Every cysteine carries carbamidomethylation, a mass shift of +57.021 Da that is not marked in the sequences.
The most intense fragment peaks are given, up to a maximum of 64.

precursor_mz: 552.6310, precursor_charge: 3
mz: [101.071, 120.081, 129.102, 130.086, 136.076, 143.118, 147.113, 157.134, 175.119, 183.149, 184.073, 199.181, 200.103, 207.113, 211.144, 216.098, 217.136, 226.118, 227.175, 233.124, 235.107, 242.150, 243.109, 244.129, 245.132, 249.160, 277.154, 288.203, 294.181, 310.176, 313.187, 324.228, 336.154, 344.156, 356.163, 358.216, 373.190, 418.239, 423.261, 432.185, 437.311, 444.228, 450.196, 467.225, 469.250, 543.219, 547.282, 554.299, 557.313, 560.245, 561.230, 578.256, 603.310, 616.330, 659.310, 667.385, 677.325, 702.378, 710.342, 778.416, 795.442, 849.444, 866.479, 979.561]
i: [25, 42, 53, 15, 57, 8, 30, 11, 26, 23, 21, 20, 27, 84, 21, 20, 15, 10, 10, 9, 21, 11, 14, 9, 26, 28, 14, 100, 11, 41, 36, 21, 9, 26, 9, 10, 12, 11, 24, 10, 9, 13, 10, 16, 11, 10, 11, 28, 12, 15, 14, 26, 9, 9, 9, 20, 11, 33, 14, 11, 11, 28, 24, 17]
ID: SFTNQVLAQIMLYK
Assignment confidence: high, 99%
PTMs: none
Explained intensity: 66%
Bonds covered: 12 of 13
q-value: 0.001
Taxon: Neurospora crassa
Residues the ladder does not order: S1-F2
What each peak is:
* 101.071 = imm. Q
* 120.081 = imm. F
* 129.102 = y1-H2O
* 130.086 = y1-NH3
* 136.076 = imm. Y
* 147.113 = y1
* 200.103 = AQ internal
* 207.113 = a2
* 216.098 = TN internal
* 217.136 = IM-CO internal
* 235.107 = b2
* 242.150 = QI internal
* 243.109 = NQ internal
* 245.132 = IM internal
* 249.160 = LY-CO internal
* 277.154 = LY internal
* 310.176 = y2
* 313.187 = LAQ internal
* 336.154 = b3
* 344.156 = TNQ internal
* 358.216 = IML internal
* 373.190 = QIM internal
* 423.261 = y3
* 432.185 = b4-H2O
* 444.228 = AQIM internal
* 450.196 = b4
* 554.299 = y4
* 560.245 = b5-H2O
* 561.230 = b5-NH3
* 578.256 = b5
* 659.310 = b6-H2O
* 667.385 = y5
* 677.325 = b6
* 778.416 = y6-NH3
* 795.442 = y6
* 849.444 = y7-NH3
* 866.479 = y7
* 979.561 = y8

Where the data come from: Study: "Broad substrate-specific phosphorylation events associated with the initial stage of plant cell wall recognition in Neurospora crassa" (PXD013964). Organism: Neurospora crassa. Proteins were subjected to digestion with trypsin. Instrument: Q Exactive.